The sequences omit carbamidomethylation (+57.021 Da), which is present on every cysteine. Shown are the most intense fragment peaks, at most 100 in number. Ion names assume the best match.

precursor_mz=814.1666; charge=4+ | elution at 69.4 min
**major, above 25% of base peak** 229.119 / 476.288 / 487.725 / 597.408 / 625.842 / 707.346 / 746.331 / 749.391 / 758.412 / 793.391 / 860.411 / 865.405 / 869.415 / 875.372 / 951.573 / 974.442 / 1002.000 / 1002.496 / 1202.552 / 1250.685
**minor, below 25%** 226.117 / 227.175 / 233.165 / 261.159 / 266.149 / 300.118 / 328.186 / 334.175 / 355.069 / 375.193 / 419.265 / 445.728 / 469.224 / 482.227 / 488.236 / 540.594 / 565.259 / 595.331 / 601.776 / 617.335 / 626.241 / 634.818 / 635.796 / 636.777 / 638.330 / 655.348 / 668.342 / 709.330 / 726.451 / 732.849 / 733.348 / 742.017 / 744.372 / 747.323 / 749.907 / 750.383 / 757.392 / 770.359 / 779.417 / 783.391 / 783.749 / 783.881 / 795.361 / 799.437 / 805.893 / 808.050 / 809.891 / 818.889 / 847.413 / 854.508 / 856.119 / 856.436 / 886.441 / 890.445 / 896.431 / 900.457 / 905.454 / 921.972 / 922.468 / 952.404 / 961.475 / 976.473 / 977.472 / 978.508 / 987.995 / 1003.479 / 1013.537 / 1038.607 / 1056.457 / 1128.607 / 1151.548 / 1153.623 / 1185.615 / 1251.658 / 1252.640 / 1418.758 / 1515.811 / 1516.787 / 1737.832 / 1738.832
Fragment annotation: 758.412: y14++, 869.415: b17++, 625.842: y11++, 1002.496: b20++ isotope, 860.411: b17-H2O++, 597.408: y5, 476.288: y8++, 1250.685: y11, 1002.000: b20++, 749.391: b7, 951.573: y8, 818.889: b16++, 266.149: internal PPA, 375.193: b7++, 783.391: b15++, 300.118: internal PDS, 1151.548: b23++, 1418.758: y13, 488.236: b9++, 733.348: b14++ isotope, 809.891: b16-H2O++, 726.451: y6, 854.508: y7, 1738.832: b17 isotope, 1252.640: y24++, 732.849: b14++, 1038.607: y9, 617.335: y11-NH3++, 1737.832: b17, 1515.811: y14, 749.907: y14-NH3++, 1153.623: y10, 565.259: internal PPAPDS, 668.342: b20+++, 226.117: internal QP
Proposed sequence: HRGQAAQPEPSTGFTATPPAPDSPQEPLVLR via the M+1 peak
Estimated confidence: high
Mods: none | Molecular formula: C142H222N42O46 | Monoisotopic mass: 3251.6323 Da | Bond coverage: 14 of 30 | Protein match: Transmembrane and ubiquitin-like domain-containing protein 1 (TMUB1, Q9BVT8) | Location: 76-106 | Species: Homo sapiens | Precursor neutral mass: 3252.637 Da (M+1 peak) | Order taken from the database: H1-Q7, P8-E9, P10-F14, P19-A20, P27-R31

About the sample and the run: Source species: Homo sapiens. Conditions of this sample: strain: U2OS; treatment: hydroxyurea; time: 2 h; extract: His10-SUMO-2 conjugate purification (denaturing). Proteins were cut into peptides with trypsin. Fragment ions were generated by HCD.